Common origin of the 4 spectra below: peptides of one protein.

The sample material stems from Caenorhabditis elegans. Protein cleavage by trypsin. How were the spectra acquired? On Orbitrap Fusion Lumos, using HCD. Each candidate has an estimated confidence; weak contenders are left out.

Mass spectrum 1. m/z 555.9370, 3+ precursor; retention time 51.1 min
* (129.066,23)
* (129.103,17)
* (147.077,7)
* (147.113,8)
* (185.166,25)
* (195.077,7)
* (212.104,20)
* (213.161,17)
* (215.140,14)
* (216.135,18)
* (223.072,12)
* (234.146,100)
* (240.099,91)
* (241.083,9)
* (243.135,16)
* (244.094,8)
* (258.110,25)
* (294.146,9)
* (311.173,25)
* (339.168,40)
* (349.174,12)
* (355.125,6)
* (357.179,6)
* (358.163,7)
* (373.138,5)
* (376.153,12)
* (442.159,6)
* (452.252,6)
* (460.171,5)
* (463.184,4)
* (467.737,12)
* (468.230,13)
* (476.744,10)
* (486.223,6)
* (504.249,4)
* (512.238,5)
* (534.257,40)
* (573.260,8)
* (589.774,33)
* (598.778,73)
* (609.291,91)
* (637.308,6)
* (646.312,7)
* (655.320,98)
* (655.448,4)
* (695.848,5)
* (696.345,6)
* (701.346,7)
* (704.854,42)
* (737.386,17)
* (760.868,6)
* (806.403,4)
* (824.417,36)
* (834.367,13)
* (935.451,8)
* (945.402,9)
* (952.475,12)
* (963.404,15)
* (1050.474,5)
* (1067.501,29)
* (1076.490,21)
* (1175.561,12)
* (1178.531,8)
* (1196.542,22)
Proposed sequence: EQVLEDQSKPYDSK
Reliability: high, 99%
Fragment ions: y1-H2O 129.103, y1 147.113, int. VL-CO 185.166, int. VL 213.161, int. LE-CO 215.140, y2-H2O 216.135, y2 234.146, b2-H2O 240.099, b2-NH3 241.083, int. LE 243.135, int. DQ 244.094, b2 258.110, b3-H2O 339.168, y3 349.174, int. EDQ-H2O 355.125, b3 357.179, int. LED 358.163, int. EDQ 373.138, int. PYD 376.153, b4-H2O 452.252, int. EDQS 460.171, int. PYDS 463.184, y8-H2O++ 467.737, y8-NH3++ 468.230, y8++ 476.744, int. LEDQ 486.223, int. KPYD 504.249, y4 512.238, y9++ 534.257, y10-H2O++ 589.774, y10++ 598.778, y5 609.291, y11-H2O++ 646.312, y11++ 655.320, y12-H2O++ 695.848, y12-NH3++ 696.345, y12++ 704.854, y6 737.386, y7-H2O 806.403, y7 824.417, y8-NH3 935.451, y8 952.475, y9-NH3 1050.474, y9 1067.501, y10-H2O 1178.531, y10 1196.542

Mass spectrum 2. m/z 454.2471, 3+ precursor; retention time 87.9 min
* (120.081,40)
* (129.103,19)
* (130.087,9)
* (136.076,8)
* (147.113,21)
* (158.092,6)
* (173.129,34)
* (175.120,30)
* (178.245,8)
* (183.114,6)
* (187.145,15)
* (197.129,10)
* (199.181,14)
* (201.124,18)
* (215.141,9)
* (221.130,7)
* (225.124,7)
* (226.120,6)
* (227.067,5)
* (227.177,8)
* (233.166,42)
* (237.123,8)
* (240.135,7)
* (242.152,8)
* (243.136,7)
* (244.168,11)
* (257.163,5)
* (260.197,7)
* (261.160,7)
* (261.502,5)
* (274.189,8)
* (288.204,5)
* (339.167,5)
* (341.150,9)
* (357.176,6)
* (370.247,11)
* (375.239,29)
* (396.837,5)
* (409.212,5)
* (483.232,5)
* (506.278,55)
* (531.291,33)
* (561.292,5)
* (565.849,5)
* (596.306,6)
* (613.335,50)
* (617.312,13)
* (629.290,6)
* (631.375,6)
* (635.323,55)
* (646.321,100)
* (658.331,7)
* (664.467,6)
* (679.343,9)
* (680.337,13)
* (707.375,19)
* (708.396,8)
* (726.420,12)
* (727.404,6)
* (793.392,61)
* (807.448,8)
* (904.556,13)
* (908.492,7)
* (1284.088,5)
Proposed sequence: KQIQDLEMSLR
Reliability: high, 99%
Fragment ions: b2-H2O++ 120.081, y1-NH3 158.092, y1 175.120, b2-NH3 240.135, b2 257.163, y2 288.204, b3 370.247, y3 375.239, y4 506.278, b5-NH3 596.306, b5 613.335, y5-H2O 617.312, y5 635.323, b6 726.420

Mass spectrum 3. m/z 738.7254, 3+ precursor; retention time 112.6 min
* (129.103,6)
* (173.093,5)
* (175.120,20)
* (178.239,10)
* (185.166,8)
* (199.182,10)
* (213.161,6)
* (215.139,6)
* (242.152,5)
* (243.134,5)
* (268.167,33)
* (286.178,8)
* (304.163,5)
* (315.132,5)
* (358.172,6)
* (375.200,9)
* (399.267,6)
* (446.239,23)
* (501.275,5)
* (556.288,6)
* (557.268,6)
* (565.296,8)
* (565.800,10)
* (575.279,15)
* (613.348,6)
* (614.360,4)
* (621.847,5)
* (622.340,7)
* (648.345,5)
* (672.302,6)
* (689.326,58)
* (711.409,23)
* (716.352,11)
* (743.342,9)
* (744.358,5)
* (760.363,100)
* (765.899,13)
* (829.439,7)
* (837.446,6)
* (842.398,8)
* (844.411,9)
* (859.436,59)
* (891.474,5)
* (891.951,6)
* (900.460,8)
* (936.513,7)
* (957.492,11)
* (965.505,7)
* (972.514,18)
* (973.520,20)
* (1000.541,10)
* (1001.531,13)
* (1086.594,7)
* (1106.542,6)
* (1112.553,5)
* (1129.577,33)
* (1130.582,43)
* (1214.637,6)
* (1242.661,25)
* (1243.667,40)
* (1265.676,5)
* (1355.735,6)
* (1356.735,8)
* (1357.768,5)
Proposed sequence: ATLLQSEKEELLVANEAAER
Reliability: high, 99%
Fragment ions: b2 173.093, y1 175.120, int. LV-CO 185.166, int. LV 213.161, int. TL 215.139, int. LQ 242.152, int. EL 243.134, b3-H2O 268.167, b3 286.178, y2 304.163, int. ANE 315.132, y3-NH3 358.172, y3 375.200, b4 399.267, y4 446.239, b10-H2O++ 556.288, y5-H2O 557.268, b10++ 565.296, b10++ isotope 565.800, y5 575.279, b6 614.360, b11++ 621.847, y6-NH3 672.302, y6 689.326, y7-NH3 743.342, y7 760.363, y8-NH3 842.398, y8 859.436, y9 972.514, y9 isotope 973.520, b9 1000.541, b10-NH3 1112.553, b10 1129.577, b10 isotope 1130.582, y11 1214.637, b11 1242.661, b12 1355.735, b12 isotope 1356.735

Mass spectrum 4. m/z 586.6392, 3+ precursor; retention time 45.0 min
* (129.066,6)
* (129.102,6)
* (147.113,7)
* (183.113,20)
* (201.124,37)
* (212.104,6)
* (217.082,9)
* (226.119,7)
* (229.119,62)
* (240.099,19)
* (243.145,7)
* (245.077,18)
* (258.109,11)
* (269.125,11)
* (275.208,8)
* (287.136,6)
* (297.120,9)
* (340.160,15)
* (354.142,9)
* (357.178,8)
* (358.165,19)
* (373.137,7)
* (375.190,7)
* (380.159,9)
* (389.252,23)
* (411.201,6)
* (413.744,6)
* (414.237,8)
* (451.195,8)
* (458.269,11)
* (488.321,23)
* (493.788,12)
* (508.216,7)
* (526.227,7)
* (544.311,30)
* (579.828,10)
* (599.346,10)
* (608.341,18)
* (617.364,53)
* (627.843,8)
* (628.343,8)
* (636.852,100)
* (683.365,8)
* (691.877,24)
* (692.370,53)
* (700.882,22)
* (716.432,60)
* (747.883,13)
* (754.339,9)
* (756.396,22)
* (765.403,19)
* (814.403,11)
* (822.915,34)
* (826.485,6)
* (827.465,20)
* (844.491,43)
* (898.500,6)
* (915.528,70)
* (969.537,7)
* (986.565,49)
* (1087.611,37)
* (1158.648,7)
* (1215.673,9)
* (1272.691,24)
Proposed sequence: LDEQGGATAAQVEVNKK
Reliability: high, 99%
Fragment ions: int. GA 129.066, y1-H2O 129.102, y1 147.113, a2 201.124, int. DE-CO 217.082, b2 229.119, int. EQ-H2O 240.099, int. NK 243.145, int. DE 245.077, int. EQ 258.109, y2 275.208, int. GGAT 287.136, int. QVE 357.178, b3 358.165, int. DEQ 373.137, y3 389.252, y7-H2O++ 413.744, y7-NH3++ 414.237, y8++ 458.269, y4 488.321, y9++ 493.788, y10++ 544.311, y11++ 579.828, y12++ 608.341, y5 617.364, y13-H2O++ 627.843, y13-NH3++ 628.343, y13++ 636.852, y14-H2O++ 691.877, y14-NH3++ 692.370, y14++ 700.882, y6 716.432, b8-H2O 754.339, y15-H2O++ 756.396, y15++ 765.403, y16-NH3++ 814.403, y16++ 822.915, y7-H2O 826.485, y7-NH3 827.465, y7 844.491, y8-NH3 898.500, y8 915.528, y9-NH3 969.537, y9 986.565, y10 1087.611, y11 1158.648, y12 1215.673, y13 1272.691

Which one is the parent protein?
Myosin-4 (unc-54, P02566).